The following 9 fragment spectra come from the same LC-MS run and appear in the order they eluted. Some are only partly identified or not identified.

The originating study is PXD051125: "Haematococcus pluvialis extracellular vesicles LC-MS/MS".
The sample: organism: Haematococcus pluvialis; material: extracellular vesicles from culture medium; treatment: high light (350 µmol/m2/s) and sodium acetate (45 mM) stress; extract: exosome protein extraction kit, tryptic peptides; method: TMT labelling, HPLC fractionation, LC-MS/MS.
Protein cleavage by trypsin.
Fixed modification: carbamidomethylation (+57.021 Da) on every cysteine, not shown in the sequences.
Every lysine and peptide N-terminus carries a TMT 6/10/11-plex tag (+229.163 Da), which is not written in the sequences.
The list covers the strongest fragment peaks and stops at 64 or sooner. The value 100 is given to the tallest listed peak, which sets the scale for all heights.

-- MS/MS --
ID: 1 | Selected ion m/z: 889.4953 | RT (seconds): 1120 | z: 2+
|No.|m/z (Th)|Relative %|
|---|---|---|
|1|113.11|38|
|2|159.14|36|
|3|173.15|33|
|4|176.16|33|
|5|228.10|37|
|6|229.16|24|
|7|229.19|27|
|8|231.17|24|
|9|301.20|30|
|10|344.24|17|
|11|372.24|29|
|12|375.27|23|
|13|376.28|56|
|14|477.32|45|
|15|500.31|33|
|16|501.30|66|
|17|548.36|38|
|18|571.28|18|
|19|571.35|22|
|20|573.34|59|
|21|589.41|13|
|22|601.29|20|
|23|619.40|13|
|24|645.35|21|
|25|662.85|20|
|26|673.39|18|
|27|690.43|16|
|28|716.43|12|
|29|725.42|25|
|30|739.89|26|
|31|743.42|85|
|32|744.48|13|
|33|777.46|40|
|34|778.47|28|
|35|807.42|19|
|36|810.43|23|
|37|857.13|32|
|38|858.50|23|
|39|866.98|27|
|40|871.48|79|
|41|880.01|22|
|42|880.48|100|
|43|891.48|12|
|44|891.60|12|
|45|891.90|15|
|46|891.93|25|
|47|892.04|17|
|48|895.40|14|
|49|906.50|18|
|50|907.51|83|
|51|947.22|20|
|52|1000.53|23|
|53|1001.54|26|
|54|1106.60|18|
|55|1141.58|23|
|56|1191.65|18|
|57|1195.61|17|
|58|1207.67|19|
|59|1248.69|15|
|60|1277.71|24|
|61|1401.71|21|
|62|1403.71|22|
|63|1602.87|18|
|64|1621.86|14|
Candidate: AAQATAQESAAATK at M+1 (confidence 99%)
Chemical formula: C69[13C]8H131N19[15N]2O26
Calculated monoisotopic mass: 1775.9783 Da
Source protein: Uncharacterized protein (HaLaN_16279, A0A699ZKL3)
Peaks accounted for: precursor-NH3++ 880.48; b6 743.42; b7 871.48; y1 376.28; y2 477.32; y6 777.46; y3 548.36; b3 500.31; b1 301.20; b2 372.24; b8 iso1 1001.54; b6-H2O 725.42; y11 1277.71; b8 1000.53; b10-NH3 1141.58; precursor-H2O++ 880.01; b13 1401.71; y7 906.50; a2 344.24; y5 690.43; y4 619.40

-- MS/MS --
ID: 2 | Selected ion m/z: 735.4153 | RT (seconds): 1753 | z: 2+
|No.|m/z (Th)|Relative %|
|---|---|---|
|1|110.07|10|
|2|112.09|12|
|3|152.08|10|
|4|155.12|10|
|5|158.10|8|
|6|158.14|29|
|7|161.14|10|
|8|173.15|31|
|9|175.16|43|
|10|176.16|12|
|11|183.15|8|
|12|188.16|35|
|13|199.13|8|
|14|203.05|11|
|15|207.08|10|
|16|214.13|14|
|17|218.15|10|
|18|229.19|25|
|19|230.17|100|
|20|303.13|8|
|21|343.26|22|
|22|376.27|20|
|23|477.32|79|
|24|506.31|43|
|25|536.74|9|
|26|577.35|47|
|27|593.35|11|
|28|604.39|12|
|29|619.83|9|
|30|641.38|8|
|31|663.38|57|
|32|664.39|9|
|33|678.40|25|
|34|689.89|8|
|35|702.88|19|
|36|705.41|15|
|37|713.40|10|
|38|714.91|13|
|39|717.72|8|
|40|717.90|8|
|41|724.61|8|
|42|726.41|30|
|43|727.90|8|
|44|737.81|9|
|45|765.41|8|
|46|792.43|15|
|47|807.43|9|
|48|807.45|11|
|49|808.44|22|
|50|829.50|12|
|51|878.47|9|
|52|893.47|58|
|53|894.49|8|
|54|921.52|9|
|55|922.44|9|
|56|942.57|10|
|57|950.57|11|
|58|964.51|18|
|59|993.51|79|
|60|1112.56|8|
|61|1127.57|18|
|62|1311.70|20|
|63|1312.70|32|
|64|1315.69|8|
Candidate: LYATEADTK (confidence 99%)
Chemical formula: C60[13C]8H110N12[15N]2O21
Calculated monoisotopic mass: 1468.8179 Da
Mass error: -1.3 ppm
Peaks accounted for: whole tag 230.17; b7 993.51; y2 477.32; y6 893.47; y4 663.38; b3 577.35; b2 506.31; precursor-H2O++ 726.41; b4 678.40; b1 343.26; y1 376.27; y7 964.51; y8 1127.57; y5 792.43; b5 807.45; b6 878.47

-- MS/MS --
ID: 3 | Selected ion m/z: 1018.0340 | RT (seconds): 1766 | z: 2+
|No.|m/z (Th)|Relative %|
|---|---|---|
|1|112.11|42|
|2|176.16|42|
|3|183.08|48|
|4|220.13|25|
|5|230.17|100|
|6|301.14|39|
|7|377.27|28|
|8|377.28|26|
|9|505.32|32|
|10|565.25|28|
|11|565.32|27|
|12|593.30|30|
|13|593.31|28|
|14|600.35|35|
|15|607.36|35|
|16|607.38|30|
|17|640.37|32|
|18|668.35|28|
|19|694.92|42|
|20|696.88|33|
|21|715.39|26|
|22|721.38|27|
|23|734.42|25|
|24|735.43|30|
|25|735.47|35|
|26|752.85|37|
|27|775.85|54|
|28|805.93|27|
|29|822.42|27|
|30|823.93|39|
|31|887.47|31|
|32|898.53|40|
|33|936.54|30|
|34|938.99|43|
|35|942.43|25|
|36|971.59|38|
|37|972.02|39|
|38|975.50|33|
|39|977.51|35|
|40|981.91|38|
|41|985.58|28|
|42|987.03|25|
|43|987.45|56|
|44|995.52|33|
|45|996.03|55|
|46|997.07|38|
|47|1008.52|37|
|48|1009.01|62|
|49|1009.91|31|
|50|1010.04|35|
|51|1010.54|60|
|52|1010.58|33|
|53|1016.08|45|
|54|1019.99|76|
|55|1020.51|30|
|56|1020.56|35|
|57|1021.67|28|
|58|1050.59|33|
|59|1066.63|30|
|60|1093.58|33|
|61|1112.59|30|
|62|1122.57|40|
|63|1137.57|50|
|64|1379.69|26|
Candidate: AYEQSNTLYQTEK at M+2 (confidence 45%); alternatively AYEQSN(+0.98)TLYQTEK at M+1 (confidence 5%)
Peaks accounted for for the first candidate: whole tag 230.17; precursor-NH3++ 1008.52; y6 1010.58; y2 505.32; y4 iso1 735.43; b3 593.31; b4 721.38; a3 565.32; y4 734.42

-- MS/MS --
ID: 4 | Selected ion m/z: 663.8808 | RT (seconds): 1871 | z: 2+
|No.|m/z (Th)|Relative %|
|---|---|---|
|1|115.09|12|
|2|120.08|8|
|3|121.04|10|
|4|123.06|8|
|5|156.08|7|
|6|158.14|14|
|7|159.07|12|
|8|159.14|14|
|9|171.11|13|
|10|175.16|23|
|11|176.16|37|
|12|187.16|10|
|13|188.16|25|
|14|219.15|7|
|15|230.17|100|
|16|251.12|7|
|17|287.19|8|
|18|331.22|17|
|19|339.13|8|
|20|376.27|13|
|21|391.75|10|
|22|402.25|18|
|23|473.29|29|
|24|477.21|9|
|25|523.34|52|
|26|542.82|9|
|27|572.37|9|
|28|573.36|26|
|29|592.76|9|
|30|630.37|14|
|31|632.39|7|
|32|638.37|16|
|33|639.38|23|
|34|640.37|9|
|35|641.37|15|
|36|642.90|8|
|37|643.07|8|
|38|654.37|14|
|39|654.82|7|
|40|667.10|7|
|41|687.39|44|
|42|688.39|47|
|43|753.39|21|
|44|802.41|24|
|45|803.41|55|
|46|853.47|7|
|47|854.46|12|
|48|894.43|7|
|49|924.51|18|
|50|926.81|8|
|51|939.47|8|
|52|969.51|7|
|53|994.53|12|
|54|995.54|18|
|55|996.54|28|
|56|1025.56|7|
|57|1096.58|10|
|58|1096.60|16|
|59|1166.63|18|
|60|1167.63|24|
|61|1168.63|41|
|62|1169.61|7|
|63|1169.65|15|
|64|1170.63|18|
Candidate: TAAVDDFK at M+2 (confidence 99%)
Chemical formula: C54[13C]8H99N11[15N]2O18
Calculated monoisotopic mass: 1323.7440 Da
Peaks accounted for: whole tag 230.17; b6 iso1 803.41; y2 523.34; b5 iso1 688.39; b5 687.39; b3 473.29; y7 iso2 996.54; b6 802.41; y3 iso1 639.38; y4 753.39; b2 402.25; y7 iso1 995.54; b1 331.22; y3 638.37; y1 376.27; y7 994.53; imm. F 120.08

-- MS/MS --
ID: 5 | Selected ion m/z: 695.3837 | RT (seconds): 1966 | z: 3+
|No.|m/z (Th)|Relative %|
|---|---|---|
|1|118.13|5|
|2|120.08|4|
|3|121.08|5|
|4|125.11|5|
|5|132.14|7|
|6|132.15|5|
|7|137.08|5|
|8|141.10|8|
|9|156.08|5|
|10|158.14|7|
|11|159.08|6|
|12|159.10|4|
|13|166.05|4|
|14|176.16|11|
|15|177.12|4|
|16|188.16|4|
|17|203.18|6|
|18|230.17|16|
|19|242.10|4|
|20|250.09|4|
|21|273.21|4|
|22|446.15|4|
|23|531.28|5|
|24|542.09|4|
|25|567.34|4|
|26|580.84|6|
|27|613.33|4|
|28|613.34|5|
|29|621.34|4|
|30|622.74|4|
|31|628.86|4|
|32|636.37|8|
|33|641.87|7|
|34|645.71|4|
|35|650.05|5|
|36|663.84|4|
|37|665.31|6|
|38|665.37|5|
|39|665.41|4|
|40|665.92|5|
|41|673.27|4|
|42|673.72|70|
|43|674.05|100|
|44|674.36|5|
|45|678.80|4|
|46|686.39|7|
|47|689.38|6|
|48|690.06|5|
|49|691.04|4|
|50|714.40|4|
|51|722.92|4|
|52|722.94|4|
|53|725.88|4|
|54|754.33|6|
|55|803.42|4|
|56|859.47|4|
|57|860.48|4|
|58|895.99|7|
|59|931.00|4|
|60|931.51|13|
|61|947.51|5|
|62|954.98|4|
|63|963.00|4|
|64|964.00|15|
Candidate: no reliable match

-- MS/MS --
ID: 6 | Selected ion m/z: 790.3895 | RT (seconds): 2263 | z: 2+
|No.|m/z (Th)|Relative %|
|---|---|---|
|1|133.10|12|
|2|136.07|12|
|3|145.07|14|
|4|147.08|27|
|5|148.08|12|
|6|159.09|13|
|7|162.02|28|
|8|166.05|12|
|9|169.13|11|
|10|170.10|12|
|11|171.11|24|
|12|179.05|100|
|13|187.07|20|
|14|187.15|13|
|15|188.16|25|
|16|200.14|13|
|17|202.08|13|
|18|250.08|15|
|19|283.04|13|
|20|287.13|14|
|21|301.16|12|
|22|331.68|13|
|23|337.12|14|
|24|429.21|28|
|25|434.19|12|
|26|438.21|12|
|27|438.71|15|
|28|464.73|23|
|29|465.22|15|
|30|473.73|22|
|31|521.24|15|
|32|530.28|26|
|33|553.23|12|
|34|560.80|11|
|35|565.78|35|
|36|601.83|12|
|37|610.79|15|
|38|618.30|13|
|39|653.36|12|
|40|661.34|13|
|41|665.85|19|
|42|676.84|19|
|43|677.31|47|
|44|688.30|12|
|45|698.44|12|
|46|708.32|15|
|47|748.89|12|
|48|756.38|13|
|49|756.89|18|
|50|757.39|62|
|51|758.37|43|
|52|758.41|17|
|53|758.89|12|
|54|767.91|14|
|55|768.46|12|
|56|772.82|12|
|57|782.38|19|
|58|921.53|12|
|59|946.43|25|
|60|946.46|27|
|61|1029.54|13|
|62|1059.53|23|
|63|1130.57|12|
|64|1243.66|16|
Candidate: DM(+15.99)ANPTALALSAC (confidence 99%)
Chemical formula: C62[13C]4H111N16[15N]O23S2
Calculated monoisotopic mass: 1578.7585 Da
Mass error: +3.8 ppm
Source protein: Isocitrate dehydrogenase [NAD] subunit, mitochondrial (HaLaN_02763, A0A699YEN3)
Peaks accounted for: y1 179.05; b4 677.31; b7 946.46; b8 1059.53; b10 1243.66; y5 521.24; y3 337.12; b9 1130.57

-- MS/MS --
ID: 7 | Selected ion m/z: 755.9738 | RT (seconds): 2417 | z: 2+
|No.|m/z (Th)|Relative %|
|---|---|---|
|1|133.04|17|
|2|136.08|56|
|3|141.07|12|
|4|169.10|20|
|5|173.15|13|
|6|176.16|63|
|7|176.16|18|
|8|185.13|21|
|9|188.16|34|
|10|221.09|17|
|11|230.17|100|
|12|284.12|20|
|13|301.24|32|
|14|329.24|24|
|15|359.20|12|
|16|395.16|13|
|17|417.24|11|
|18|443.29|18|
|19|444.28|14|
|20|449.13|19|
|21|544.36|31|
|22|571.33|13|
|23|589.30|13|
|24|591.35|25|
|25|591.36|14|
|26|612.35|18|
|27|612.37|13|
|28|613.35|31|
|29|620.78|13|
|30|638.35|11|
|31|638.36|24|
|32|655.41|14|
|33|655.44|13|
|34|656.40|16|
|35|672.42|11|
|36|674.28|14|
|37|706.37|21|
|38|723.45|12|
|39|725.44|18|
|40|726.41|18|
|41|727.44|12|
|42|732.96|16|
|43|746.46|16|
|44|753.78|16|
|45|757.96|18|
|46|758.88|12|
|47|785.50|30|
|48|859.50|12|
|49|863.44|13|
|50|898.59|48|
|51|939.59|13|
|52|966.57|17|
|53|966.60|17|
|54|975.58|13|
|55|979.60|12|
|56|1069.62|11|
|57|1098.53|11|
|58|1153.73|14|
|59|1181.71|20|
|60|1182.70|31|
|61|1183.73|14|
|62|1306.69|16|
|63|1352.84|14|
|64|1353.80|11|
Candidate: VPADILQPAK at M+1 (confidence 98%)
Chemical formula: C64[13C]8H122N14[15N]2O18
Calculated monoisotopic mass: 1508.9332 Da
Source protein: Uncharacterized protein (HaLaN_04650, A0A699YRT6)
Peaks accounted for: whole tag 230.17; y6 898.59; a1 301.24; y3 544.36; b4 iso1 613.35; y5 785.50; b1 329.24; internal PAD 284.12; y9 1181.71; b5 725.44; b4 612.35; b7 966.57; precursor-H2O++ 746.46; y9++ 591.36; y4-NH3 655.41; y4 672.42; internal PADILQ 638.35

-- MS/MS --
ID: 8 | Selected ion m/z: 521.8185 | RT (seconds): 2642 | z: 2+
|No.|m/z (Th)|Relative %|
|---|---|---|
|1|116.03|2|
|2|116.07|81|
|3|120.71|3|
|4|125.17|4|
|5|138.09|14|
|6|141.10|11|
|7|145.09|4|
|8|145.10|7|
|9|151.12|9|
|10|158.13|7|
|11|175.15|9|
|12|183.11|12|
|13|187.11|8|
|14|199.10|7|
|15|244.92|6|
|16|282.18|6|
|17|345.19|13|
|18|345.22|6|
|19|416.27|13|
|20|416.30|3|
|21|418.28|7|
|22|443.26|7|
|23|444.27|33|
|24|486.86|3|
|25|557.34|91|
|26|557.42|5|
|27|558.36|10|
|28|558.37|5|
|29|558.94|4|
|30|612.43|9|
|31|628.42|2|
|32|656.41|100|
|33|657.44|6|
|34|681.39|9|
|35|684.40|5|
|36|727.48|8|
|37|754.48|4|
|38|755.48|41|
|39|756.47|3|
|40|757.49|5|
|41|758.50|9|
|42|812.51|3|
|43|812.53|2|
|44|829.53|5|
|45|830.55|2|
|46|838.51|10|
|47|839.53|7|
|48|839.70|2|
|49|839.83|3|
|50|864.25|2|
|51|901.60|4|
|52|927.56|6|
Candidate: DVLVVTAP (confidence 99%)
Chemical formula: C45[13C]4H84N9[15N]O14
Calculated monoisotopic mass: 1041.6273 Da
Mass error: -4.7 ppm
Source protein: ADP,ATP carrier protein (HaLaN_00574, A0A699YG61)
Peaks accounted for: b4 656.41; b3 557.34; y1 116.07; b5 755.48; b2 444.27; b1 345.19; a2 416.27; b6-H2O 838.51; y2 187.11; b7 927.56; a4 628.42

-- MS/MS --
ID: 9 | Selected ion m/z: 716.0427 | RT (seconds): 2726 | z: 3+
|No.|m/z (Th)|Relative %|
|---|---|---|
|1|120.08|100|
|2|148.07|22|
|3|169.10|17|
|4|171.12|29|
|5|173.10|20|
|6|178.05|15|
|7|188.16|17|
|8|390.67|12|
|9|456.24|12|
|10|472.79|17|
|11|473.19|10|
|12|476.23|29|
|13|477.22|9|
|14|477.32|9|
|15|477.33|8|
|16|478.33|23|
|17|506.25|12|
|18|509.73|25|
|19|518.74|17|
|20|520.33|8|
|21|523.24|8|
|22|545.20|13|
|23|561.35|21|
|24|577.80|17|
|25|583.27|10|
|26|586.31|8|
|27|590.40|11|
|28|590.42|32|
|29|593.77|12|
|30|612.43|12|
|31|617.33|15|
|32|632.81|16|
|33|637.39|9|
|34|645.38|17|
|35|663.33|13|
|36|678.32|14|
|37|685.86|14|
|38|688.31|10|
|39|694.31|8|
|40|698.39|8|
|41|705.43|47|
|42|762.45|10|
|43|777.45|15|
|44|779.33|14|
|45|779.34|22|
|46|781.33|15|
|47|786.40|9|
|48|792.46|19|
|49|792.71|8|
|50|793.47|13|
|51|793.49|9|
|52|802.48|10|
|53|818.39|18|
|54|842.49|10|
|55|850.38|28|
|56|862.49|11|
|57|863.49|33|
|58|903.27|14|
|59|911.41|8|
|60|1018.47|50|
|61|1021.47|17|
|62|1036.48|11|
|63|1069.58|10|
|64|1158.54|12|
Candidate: EM(+15.99)ASDAVSFVASDITK at M+1 (confidence 99%)
Chemical formula: C87[13C]8H155N19[15N]2O32S
Calculated monoisotopic mass: 2144.1077 Da
Source protein: ABC transmembrane type-1 domain-containing protein (HaLaN_32481, A0A6A0AK04)
Peaks accounted for: imm. F 120.08; b8-H2O 1018.47; y4 705.43; y6 863.49; b6 850.38; b5 779.34; y5 792.46; y7-H2O++ 472.79; b2 506.25; y3 590.40; b8 1036.48; y2 477.32